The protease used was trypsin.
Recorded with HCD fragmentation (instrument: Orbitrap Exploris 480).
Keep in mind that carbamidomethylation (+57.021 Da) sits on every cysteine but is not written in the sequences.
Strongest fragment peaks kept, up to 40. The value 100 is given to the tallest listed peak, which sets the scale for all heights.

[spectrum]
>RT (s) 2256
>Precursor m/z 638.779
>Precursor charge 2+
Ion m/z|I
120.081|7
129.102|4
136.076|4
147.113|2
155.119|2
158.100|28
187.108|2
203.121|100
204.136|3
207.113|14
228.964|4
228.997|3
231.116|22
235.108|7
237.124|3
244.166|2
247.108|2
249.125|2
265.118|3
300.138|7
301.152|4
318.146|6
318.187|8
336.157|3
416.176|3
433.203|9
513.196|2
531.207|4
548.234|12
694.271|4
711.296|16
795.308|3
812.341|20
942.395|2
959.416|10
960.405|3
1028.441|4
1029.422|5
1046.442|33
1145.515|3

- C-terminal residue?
  Lysine, symbol K.

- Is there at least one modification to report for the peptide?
  No modification to report.

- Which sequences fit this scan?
  1. MVSFTYDDNGK (confidence 99%)

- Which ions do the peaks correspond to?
  203.121 a2
1046.442 y9
231.116 b2
812.341 y7
711.296 y6
207.113 internal-SF-CO
548.234 y5
959.416 y8
433.203 y4
300.138 b3-H2O
120.081 imm. F
235.108 internal-SF
318.146 b3
1029.422 y9-NH3
1028.441 y9-H2O
136.076 imm. Y
531.207 y5-NH3
694.271 y6-NH3
129.102 y1-H2O
301.152 y3-NH3
336.157 internal-SFT
265.118 internal-TY
1145.515 y10
204.136 y2
237.124 internal-TY-CO
795.308 y7-NH3
416.176 y4-NH3
147.113 y1
942.395 y8-NH3
249.125 internal-FT
247.108 internal-TY-H2O
187.108 y2-NH3

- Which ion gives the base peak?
  The peak at m/z 203.121 belongs to a2, i.e. the first 2 residues (MV), charge 1+, minus CO.

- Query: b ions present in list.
  b2 and b3.